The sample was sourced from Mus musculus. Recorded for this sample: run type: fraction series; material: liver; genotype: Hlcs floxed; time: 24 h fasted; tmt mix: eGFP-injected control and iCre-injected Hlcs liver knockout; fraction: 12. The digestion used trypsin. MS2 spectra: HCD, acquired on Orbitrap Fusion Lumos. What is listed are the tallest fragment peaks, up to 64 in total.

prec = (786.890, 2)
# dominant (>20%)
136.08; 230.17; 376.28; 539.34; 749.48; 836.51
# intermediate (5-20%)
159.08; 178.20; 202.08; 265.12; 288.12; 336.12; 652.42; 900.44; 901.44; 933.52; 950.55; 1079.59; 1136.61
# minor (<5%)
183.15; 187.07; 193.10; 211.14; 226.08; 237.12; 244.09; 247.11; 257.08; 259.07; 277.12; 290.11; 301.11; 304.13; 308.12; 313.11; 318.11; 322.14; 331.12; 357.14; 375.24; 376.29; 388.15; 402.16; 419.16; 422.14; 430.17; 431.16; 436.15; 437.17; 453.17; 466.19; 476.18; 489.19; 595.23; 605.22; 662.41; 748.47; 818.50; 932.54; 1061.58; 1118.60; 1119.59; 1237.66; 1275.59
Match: DGYTGENSPLYK(+229.16)
Reliability: firm, 99%
Formula: C67[13C]4H106N15[15N]O24; Share of listed intensity explained: 88%; Cleavages seen: 9 of 11; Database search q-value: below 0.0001; Precursor neutral mass: 1571.765 Da; Order not shown by the fragments: D1-Y3
Assignments:
136.08 → immonium Y
159.08 → int. TG
183.15 → int. PL-CO
187.07 → int. GE
202.08 → int. NS
211.14 → int. PL
226.08 → int. EN-H2O
230.17 → whole tag
237.12 → int. YT-CO
244.09 → int. EN
247.11 → int. YT-H2O
265.12 → int. YT
288.12 → int. TGE
301.11 → int. GEN
304.13 → int. GYT-H2O
308.12 → a3
313.11 → int. ENS-H2O
318.11 → b3-H2O
322.14 → int. GYT
331.12 → int. ENS
336.12 → b3
376.28 → y1
388.15 → int. GENS
402.16 → int. TGEN
419.16 → b4-H2O
437.17 → b4
476.18 → b5-H2O
539.34 → y2
605.22 → b6-H2O
652.42 → y3
749.48 → y4
818.50 → y5-H2O
836.51 → y5
932.54 → y6-H2O
933.52 → y6-NH3
950.55 → y6
1061.58 → y7-H2O
1079.59 → y7
1118.60 → y8-H2O
1119.59 → y8-NH3
1136.61 → y8
1237.66 → y9